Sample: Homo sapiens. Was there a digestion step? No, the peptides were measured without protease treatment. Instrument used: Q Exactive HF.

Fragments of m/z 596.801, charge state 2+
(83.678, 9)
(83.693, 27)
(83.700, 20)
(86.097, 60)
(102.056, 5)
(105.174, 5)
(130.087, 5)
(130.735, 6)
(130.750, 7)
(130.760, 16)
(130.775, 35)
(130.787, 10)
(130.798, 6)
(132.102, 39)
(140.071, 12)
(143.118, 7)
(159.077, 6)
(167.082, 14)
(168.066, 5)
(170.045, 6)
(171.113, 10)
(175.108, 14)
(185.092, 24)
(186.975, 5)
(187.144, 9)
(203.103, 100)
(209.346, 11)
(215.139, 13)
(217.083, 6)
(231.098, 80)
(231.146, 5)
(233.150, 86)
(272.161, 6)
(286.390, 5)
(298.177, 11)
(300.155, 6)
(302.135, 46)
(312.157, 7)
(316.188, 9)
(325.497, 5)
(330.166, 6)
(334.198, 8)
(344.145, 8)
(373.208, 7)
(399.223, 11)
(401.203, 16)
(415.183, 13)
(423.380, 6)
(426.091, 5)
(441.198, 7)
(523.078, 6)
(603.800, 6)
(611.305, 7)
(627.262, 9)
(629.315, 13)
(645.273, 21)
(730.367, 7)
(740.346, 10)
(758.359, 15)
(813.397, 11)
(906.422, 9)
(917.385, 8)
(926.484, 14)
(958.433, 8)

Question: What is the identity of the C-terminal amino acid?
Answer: Leucine or isoleucine, symbol L/I.

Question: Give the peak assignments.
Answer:
| m/z | ion |
|---|---|
| 203.10 | a2 |
| 233.15 | y2 |
| 231.10 | b2 |
| 86.10 | imm. L/I |
| 302.14 | b3 |
| 132.10 | y1 |
| 645.27 | b6 |
| 401.20 | b4 |
| 758.36 | b7 |
| 215.14 | y2-H2O |
| 415.18 | internal AVED |
| 171.11 | internal AV |
| 740.35 | b7-H2O |
| 316.19 | y3-H2O |
| 627.26 | b6-H2O |
| 334.20 | y3 |
| 344.15 | internal VED |
| 373.21 | a4 |
| 143.12 | internal AV-CO |
| 730.37 | a7 |
| 312.16 | internal DLT-H2O |
| 300.16 | internal EAV |
| 330.17 | internal DLT |
| 102.06 | imm. E |

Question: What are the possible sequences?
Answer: TEAVEDLTTTL, probability 99%